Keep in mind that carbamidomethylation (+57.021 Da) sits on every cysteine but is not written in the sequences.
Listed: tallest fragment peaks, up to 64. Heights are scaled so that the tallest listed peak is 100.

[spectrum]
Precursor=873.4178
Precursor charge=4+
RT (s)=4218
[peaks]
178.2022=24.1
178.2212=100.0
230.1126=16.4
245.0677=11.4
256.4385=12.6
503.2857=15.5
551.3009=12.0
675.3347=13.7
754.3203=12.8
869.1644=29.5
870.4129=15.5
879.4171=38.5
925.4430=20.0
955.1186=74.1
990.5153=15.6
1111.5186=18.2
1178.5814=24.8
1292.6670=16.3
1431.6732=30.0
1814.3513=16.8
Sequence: QTAISQPASGNTFSHHSMVSMLGK[GG]GFGDVGEAK
Estimated confidence: weak, 60%
Runners-up: none of these, weak, 40%
Neutral mass: 3489.642 Da
Labelled peaks: 503.2857 y5, 675.3347 y7, 879.4171 y9, 1178.5814 y11, 870.4129 y16 2+, 1431.6732 y27 2+, 230.1126 b2, 869.1644 precursor-NH3 4+

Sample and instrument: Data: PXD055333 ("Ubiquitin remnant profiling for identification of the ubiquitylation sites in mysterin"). The sample was sourced from Homo sapiens. Protein cleavage by trypsin. MS instrument: Orbitrap Fusion Lumos | fragmentation: HCD.